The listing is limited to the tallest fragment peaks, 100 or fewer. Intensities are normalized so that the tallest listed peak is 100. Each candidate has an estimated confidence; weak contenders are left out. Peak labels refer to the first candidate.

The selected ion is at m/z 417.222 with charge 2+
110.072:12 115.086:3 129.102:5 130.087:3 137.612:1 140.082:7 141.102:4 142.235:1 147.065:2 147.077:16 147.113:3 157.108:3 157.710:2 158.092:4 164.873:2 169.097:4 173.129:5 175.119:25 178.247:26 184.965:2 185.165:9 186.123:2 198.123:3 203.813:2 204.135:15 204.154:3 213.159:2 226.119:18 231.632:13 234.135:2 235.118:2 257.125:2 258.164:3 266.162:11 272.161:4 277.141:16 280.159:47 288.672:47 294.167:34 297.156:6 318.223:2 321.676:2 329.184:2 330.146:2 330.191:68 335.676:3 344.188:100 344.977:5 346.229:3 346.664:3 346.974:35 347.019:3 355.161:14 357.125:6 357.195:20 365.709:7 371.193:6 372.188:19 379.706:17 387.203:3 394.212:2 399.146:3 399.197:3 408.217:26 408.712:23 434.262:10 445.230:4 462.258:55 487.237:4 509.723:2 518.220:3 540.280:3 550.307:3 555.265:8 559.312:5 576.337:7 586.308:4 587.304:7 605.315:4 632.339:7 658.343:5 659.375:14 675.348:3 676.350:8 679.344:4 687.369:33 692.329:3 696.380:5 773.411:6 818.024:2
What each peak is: [(147.077, "y2 +AG"), (372.188, "y4 +PQ"), (540.280, "y6 +PA"), (696.380, "y7 +R"), (294.167, "b2 +HR"), (462.258, "b4 +PA"), (231.632, "b4^2"), (559.312, "b5 +P"), (280.159, "b5^2"), (687.369, "b6 +Q"), (344.188, "b6^2"), (379.706, "b7^2 +A"), (257.125, "y3-H2O"), (355.161, "y4-NH3"), (277.141, "b2-NH3"), (445.230, "b4-NH3"), (335.676, "b6-NH3^2"), (371.193, "b7-NH3^2"), (434.262, "a4"), (659.375, "a6"), (408.217, "parent-H2O^2"), (408.712, "parent-NH3^2"), (141.102, "int(PA-CO)"), (169.097, "int(PA)"), (198.123, "int(PQ-CO)"), (226.119, "int(PQ)"), (297.156, "int(APQ)"), (394.212, "int(PAPQ)"), (110.072, "imm(H)")]
Suggested sequence: HRPAPQAG
Chance of being right: 99%
Formula: C35H56N14O10 | Calculated monoisotopic mass: 832.4304 Da | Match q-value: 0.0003 | Precursor neutral mass: 832.429 Da

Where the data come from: The sample was prepared from Moorella thermoacetica ATCC 39073. Recorded for this sample: strain: ATCC 39073. The peptides result from digestion with trypsin. These are HCD spectra acquired on Orbitrap Fusion Lumos.